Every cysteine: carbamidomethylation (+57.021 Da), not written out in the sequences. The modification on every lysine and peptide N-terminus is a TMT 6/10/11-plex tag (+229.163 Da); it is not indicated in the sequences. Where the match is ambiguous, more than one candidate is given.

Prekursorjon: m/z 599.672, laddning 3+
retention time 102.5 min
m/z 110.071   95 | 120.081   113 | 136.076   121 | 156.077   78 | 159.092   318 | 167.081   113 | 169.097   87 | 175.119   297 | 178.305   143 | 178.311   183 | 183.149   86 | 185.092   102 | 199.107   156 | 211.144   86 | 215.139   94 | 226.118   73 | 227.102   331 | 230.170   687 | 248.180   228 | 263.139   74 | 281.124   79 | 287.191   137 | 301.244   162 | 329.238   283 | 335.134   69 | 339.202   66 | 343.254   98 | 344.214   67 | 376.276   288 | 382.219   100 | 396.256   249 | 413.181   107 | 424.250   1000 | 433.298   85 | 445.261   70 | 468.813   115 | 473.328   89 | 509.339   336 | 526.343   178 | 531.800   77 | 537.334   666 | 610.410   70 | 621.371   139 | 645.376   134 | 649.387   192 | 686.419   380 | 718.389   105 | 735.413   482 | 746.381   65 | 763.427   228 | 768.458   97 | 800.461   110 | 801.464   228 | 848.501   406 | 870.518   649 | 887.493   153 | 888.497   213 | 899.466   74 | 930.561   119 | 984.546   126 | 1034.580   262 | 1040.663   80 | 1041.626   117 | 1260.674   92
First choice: GHIPEWLNGYLLR
P(correct): 99%
Modifications: only the fixed ones | Formula: C82[13C]4H130N21[15N]O20 | Calculated monoisotopic mass: 1795.9936 Da | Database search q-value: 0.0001 | Taxon: Mus musculus | Neutral mass: 1795.994 Da | Residues whose order the peaks leave open: P4-E5, G9-L12
Identified fragments: 424.250 b2, 230.170 intact tag, 537.334 b3, 735.413 y6, 848.501 y7, 509.339 a3, 227.102 PE internal, 159.092 imm W, 175.119 y1, 1034.580 y8, 396.256 a2, 763.427 b5, 199.107 PE-CO internal, 621.371 y5, 287.191 b1, 136.076 imm Y, 413.181 PEW internal, 718.389 y6-NH3, 382.219 b5^2, 110.071 imm H, 1260.674 y10, 211.144 IP internal, 183.149 IP-CO internal, 531.800 b7^2, 335.134 NGY internal

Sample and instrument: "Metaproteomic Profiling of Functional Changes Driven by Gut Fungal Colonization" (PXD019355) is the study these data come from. Material from Mus musculus was analysed. Sample conditions: material: jejunal tissue. The peptides result from digestion with trypsin. Instrument: Orbitrap Fusion Lumos; fragmentation: HCD.